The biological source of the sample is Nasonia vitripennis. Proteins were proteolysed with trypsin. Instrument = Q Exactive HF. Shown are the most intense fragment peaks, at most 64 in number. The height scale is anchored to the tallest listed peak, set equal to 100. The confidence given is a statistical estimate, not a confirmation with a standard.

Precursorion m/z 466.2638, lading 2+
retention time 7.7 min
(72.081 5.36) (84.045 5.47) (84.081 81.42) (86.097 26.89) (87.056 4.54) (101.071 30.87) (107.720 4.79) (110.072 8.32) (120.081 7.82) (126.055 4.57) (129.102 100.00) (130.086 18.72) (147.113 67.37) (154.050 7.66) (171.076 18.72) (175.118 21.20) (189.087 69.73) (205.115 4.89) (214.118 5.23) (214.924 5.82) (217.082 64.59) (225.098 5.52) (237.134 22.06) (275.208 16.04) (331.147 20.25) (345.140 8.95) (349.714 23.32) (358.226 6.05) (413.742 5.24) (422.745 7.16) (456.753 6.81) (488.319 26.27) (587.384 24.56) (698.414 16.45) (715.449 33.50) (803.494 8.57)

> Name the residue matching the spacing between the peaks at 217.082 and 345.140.
The gap comes to 128.058. The residue that fits is glutamine (Q), residue mass 128.059.

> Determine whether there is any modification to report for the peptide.
None to report.

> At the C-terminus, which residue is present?
K (lysine).

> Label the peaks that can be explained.
72.081 [imm V], 84.045 [imm E-H2O], 84.081 [imm K-NH3], 87.056 [imm N], 101.071 [imm Q], 129.102 [y1-H2O], 130.086 [y1-NH3], 147.113 [y1], 189.087 [a2], 214.118 [internal VN], 217.082 [b2], 275.208 [y2], 345.140 [b3], 349.714 [y6-NH3^2+], 358.226 [y6^2+], 413.742 [y7-H2O^2+], 422.745 [y7^2+], 488.319 [y4], 587.384 [y5], 698.414 [y6-NH3], 715.449 [y6]

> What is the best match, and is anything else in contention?
#1 SEQVNVKK [99%]

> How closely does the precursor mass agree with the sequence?
Theoretical m/z 466.2640; mass error -0.4 ppm.

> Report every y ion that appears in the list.
y1, y2, y4, y5, y6 and y7.

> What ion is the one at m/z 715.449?
At m/z 715.449: y6, corresponding to the last 6 residues (QVNVKK), charge 1+.